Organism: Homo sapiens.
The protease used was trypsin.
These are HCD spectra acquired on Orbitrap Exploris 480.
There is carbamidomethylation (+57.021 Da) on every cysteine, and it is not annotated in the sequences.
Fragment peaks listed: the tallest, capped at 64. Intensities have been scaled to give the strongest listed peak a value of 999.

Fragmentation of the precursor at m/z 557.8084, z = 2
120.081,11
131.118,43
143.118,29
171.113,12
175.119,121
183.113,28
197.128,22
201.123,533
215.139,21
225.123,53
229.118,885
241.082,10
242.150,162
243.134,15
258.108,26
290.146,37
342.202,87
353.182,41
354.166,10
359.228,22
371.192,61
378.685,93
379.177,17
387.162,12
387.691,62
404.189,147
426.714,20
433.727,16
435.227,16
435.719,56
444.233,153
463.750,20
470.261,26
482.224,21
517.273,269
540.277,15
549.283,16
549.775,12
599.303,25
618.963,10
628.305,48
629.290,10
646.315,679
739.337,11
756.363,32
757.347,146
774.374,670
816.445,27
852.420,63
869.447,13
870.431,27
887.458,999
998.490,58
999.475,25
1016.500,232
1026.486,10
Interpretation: GIQAEEVLQK
How sure: 60%
Observed mass: 1113.602 Da
Marked peaks:
y7	816.445
b2	171.113
b6	628.305
y8-H2O^2	463.750
b4-NH3	353.182
b5-NH3	482.224
a2	143.118
Likely interfering peptide: VELQELNDR (2+), giving y1 175.119, b2 229.118, y2 290.146, b3 342.202, y3 404.189, b4 470.261, y4 517.273, b5 599.303, y5 646.315, y6 774.374, y7 887.458, y8 1016.500